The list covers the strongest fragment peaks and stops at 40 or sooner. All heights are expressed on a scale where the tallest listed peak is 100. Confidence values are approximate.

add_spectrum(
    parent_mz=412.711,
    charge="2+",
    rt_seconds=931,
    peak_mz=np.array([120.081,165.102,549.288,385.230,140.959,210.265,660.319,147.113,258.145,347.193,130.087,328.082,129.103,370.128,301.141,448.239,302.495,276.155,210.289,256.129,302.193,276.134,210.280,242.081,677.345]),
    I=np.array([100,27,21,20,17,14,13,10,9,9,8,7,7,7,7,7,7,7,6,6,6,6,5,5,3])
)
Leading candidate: FQTTAEK
Posterior probability: 99%
Formula: C36H57N9O13
Calculated monoisotopic mass: 823.4076 Da
Share of listed intensity explained: 60%
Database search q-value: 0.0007
Source protein: Large ribosomal subunit protein uL3 (rpl-3, P50880)
Peak assignments: {"147.113": "y1", "276.155": "y2", "347.193": "y3", "448.239": "y4", "549.288": "y5", "677.345": "y6", "276.134": "b2", "129.103": "y1-H2O", "130.087": "y1-NH3", "258.145": "y2-H2O", "660.319": "y6-NH3", "120.081": "imm. F"}

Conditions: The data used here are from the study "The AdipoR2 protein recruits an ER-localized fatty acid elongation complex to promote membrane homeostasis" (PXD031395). Species listed for the study: Caenorhabditis elegans and Homo sapiens. Experimental condition: material: whole worms; genotype: HA::PAQR-2 (endogenous tag); extract: anti-HA immunoprecipitate; method: Q Exactive HF, HCD. Proteins were proteolysed with trypsin. Acquired with HCD fragmentation.